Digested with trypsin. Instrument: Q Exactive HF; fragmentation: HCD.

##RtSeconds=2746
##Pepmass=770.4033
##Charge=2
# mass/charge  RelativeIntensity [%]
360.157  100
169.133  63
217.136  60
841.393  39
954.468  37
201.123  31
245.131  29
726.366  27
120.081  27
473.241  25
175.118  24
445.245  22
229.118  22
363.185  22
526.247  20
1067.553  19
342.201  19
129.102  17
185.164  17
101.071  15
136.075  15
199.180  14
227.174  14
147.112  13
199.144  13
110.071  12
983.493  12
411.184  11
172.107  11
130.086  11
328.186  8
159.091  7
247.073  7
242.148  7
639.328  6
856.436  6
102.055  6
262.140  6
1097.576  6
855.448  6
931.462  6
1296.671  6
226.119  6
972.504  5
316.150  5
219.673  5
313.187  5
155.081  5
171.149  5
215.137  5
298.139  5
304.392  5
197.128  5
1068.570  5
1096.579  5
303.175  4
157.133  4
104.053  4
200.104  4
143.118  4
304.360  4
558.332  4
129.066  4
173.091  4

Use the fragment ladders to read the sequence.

Precursor m/z 770.4033, charge 2+, neutral mass 1538.792 Da.

From a start of water plus a proton (19.018), the y ions read from the C-terminal end:
y1 147.112: +128.094 = K
y2 262.140: +115.028 = D
y3 363.185: +101.045 = T
y4 526.247: +163.062 = Y
y5 639.328: +113.081 = L/I
y6 726.366: +87.038 = S
y7 841.393: +115.027 = possibly D
y8 954.468: +113.075 = L/I
y9 1067.553: +113.085 = L/I
Delta mass, final y ion to intact peptide (MH+): 472.25 = an open gap

b series read N-terminus first; origin at a proton (1.007):
b2 245.131: +244.124 = a gap consistent with F + P, or L/I + M
b3 360.157: +115.026 = D
b4 473.241: +113.084 = L/I

Sequence with mass gaps: (244.124 Da)DLLL(115.027 Da)SLYTDK. Mass does not tell L from I, so L stands for either.

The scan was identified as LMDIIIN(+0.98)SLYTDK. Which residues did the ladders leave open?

244.124 Da is LM, whose residues add up to 244.125.
115.027 Da is N(+0.98), whose residues add up to 115.027.
Its calculated mass is 1538.790 Da, and the precursor gives 1538.792.

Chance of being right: 0.99
Ion assignments: immonium M (104.05) | y1-H2O (129.10) | y1-NH3 (130.09) | immonium Y (136.08) | y1 (147.11) | internal-II-CO (199.18) | internal-SL (201.12) | a2 (217.14) | internal-II (227.17) | internal-DI (229.12) | b2 (245.13) | internal-MD (247.07) | y2 (262.14) | internal-IN(+0.98)S-H2O (298.14) | internal-IN(+0.98)S (316.15) | internal-DII (342.20) | b3 (360.16) | y3 (363.19) | a4 (445.25) | b4 (473.24) | y4 (526.25) | y5 (639.33) | y6 (726.37) | y7 (841.39) | y8 (954.47) | y9 (1067.55)